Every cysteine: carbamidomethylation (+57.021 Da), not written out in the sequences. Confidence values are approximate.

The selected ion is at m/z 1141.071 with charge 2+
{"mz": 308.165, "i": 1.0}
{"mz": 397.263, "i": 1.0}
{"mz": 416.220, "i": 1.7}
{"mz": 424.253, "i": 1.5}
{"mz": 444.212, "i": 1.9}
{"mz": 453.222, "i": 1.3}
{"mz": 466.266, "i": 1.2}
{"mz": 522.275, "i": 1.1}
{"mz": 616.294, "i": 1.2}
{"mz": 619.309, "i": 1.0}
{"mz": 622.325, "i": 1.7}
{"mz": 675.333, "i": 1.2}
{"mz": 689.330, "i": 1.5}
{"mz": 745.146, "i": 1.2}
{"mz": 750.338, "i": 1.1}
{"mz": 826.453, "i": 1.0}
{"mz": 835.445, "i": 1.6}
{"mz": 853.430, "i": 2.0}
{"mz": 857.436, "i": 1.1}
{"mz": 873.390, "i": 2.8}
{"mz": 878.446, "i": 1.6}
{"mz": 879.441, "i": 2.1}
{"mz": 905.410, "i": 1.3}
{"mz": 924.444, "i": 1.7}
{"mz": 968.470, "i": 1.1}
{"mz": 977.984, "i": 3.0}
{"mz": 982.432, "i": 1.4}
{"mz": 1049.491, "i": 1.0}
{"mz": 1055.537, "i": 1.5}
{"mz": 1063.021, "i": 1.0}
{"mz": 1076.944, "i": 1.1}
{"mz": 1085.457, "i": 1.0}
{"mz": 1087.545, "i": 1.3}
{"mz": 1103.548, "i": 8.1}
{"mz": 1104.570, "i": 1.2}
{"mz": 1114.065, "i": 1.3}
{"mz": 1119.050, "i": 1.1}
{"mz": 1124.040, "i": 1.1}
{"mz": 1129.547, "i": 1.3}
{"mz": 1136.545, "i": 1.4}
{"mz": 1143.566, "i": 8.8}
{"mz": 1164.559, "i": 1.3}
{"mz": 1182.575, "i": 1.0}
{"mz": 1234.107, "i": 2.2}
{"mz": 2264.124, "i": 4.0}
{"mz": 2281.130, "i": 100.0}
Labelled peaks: 453.222 [y3], 616.294 [y4], 873.390 [y7], 1087.545 [y9], 1063.021 [y19^2], 424.253 [b5], 853.430 [b9], 968.470 [y8-H2O], 622.325 [b7-NH3], 835.445 [b9-H2O], 2281.130 [precursor]
Sequence: VGPAVSQDVLNNTIGEAYFMR [fairly high]
Cleavages seen: 7 of 20 | Protein match: Starch-binding associating with outer membrane (SAMN05444388_102528, A0A1M5JHB5) | Location: 127-147 | Species: Flavobacterium johnsoniae

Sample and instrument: The biological source of the sample is Flavobacterium johnsoniae. Experimental condition: medium: CYE medium. Proteins were subjected to digestion with trypsin. Acquisition was done on timsTOF Pro.